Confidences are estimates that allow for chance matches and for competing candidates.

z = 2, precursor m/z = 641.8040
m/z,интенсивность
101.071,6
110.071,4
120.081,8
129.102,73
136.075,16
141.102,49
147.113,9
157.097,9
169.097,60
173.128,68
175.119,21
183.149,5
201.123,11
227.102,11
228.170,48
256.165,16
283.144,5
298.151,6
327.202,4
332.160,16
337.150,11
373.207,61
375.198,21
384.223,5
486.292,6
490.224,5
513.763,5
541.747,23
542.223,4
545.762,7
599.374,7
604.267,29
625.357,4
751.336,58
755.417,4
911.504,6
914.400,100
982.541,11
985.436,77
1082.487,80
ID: TVPAYFNDAQ(+0.98)R
Probability correct: 99%
Mods: deamidation on Q10
Theoretical neutral mass: 1281.5990 Da
Error: -4.3 ppm
Matched intensity: 66%
Source protein: Endoplasmic reticulum chaperone BiP (HSPA5, P11021)
Protein's organism: Homo sapiens
Precursor neutral mass: 1281.593 Da
Residues the ladder does not order: T1-V2, A9-Q10
Interpreted peaks: 175.119 (y1), 375.198 (y3), 490.224 (y4), 604.267 (y5), 751.336 (y6), 914.400 (y7), 985.436 (y8), 1082.487 (y9), 541.747 (y9^2), 201.123 (b2), 173.128 (a2), 141.102 (int PA-CO), 169.097 (int PA), 332.160 (int PAY), 120.081 (F immonium), 136.075 (Y immonium)

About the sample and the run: The sample analysed here came from Homo sapiens. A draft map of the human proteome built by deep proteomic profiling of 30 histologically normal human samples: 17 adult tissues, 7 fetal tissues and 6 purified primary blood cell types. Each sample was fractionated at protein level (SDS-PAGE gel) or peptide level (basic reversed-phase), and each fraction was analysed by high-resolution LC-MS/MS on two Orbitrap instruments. Conditions of this sample: clinical group: histologically normal; time: adult; material: liver; extract: basic reversed-phase peptide fractionation; method: basic reversed-phase fractionation, LTQ Orbitrap Velos; fraction: 18. Fragmentation | HCD.